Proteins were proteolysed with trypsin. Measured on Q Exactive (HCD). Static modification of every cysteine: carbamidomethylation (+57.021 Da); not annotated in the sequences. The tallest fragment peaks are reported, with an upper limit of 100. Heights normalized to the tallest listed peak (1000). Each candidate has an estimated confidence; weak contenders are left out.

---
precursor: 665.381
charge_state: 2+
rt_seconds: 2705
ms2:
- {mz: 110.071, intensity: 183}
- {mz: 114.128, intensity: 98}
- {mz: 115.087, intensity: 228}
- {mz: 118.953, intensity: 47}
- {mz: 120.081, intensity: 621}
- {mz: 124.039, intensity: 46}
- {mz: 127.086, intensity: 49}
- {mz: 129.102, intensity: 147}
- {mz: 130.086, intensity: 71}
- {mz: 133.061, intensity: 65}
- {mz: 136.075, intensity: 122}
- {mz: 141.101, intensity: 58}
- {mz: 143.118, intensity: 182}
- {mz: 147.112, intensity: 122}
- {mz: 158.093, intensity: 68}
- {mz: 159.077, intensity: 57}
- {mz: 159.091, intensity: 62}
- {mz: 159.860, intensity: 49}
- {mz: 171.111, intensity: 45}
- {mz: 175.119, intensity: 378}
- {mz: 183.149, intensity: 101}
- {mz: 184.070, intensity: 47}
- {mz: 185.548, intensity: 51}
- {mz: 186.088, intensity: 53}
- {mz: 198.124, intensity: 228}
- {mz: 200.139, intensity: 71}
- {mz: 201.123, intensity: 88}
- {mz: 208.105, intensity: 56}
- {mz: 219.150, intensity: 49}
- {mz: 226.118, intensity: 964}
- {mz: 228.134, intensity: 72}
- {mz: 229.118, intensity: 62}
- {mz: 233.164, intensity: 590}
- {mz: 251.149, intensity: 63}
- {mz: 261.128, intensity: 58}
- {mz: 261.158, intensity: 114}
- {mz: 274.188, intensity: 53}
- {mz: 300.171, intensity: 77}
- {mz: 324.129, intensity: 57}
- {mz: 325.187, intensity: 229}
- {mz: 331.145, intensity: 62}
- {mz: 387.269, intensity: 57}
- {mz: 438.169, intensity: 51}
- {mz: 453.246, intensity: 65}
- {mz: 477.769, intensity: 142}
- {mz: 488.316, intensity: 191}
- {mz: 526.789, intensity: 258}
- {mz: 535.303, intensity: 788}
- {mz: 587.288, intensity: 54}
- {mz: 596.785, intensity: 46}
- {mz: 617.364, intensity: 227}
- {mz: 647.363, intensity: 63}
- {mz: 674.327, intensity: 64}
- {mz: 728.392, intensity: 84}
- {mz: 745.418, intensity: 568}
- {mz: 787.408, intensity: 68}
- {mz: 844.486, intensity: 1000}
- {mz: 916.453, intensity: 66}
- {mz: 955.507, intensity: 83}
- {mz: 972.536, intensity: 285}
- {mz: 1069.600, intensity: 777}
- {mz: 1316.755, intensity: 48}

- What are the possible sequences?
  LFPQVQETLVR
How sure: secure
Alternative assignments: none found

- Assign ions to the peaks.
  {"y1": 175.119, "y2": 274.188, "y3": 387.269, "y4": 488.316, "y5": 617.364, "y6": 745.418, "y7": 844.486, "y8": 972.536, "y9": 1069.600, "y9++": 535.303, "b2": 261.158, "y1-NH3": 158.093, "y6-NH3": 728.392, "y8-NH3": 955.507, "y8-H2O++": 477.769, "y9-NH3++": 526.789, "a2": 233.164, "internal-PQ-CO": 198.124, "internal-QV-CO": 200.139, "internal-PQ": 226.118, "internal-QV": 228.134, "internal-PQV": 325.187, "internal-PQVQ": 453.246, "imm F": 120.081}

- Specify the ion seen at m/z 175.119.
  The ion y1 gives the peak at m/z 175.119; it corresponds to the last residue (R), charge 1+.